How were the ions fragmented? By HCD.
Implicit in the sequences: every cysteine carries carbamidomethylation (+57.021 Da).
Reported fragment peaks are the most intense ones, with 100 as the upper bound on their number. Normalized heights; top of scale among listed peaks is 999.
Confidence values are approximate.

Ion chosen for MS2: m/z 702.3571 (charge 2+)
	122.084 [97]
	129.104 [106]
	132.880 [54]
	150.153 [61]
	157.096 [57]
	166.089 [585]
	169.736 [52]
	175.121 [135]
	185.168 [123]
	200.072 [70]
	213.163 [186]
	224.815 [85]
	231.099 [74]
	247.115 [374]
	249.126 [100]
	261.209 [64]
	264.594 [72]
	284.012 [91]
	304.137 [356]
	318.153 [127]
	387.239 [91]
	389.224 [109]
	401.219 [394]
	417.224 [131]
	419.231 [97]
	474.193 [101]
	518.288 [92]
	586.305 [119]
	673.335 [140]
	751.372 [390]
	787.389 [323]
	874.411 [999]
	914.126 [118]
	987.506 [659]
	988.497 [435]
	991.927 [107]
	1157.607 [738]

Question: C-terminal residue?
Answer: Arginine, R.

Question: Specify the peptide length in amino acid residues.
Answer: 13 residues in total.

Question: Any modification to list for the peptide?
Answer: Yes. On the peptide: oxidation on M2.

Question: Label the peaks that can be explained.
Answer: [(175.121, "y1"), (401.219, "y3"), (586.305, "y5"), (673.335, "y6"), (874.411, "y8"), (987.506, "y9"), (1157.607, "y11"), (247.115, "b2"), (304.137, "b3"), (417.224, "b4"), (389.224, "a4"), (318.153, "int(M[Oxidation]GL)")]

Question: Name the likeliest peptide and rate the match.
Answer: VM[Oxidation]GLLSNSGQPER
Posterior probability: 99%